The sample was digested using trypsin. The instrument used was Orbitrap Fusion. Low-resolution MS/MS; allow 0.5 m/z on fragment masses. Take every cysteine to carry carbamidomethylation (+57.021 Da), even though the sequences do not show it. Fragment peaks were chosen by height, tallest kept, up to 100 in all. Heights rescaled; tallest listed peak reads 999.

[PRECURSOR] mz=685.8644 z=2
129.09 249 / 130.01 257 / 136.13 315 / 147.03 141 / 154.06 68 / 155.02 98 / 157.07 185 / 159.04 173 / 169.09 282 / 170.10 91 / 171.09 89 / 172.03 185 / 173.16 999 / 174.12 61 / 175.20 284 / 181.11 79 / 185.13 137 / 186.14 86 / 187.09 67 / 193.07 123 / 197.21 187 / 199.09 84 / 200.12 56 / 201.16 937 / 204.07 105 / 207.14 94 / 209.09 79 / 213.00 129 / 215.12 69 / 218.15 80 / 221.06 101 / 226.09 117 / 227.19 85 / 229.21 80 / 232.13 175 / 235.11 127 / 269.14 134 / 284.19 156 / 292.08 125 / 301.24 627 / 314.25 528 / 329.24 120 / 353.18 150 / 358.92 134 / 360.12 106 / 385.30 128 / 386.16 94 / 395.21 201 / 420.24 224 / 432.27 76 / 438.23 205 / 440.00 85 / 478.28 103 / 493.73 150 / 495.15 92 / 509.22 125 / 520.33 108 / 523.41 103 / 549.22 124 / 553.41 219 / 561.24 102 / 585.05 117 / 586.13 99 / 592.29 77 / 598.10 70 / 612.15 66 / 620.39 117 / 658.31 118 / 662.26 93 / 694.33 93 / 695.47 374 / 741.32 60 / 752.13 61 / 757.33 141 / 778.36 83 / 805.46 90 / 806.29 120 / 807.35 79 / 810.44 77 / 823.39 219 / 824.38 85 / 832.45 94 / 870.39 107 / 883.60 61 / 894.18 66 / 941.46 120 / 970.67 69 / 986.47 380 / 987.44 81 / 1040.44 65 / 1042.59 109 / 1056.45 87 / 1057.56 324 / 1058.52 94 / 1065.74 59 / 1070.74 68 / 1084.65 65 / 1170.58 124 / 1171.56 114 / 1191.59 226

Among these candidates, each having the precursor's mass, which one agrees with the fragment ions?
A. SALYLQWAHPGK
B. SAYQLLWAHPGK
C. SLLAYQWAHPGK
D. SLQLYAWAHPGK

Candidate C, SLLAYQWAHPGK. Looking at matched b and y ions, we get 9 for A, 8 for B, 16 for C and 12 for D.

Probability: 0.99
Ions assigned: 147.03 [y1]; 204.07 [y2]; 301.24 [y3]; 438.23 [y4]; 509.22 [y5]; 695.47 [y6]; 823.39 [y7]; 986.47 [y8]; 493.73 [y8 2+]; 1057.56 [y9]; 1170.58 [y10]; 201.16 [b2]; 314.25 [b3]; 385.30 [b4]; 1070.74 [b9]; 129.09 [y1-H2O]; 284.19 [y3-NH3]; 420.24 [y4-H2O]; 1040.44 [y9-NH3]; 658.31 [b6-H2O]; 173.16 [a2]; 520.33 [a5]; 1042.59 [a9]; 136.13 [imm(Y)]; 159.04 [imm(W)]; 824.38 [y7 isotope]; 987.44 [y8 isotope]; 1058.52 [y9 isotope]; 1171.56 [y10 isotope]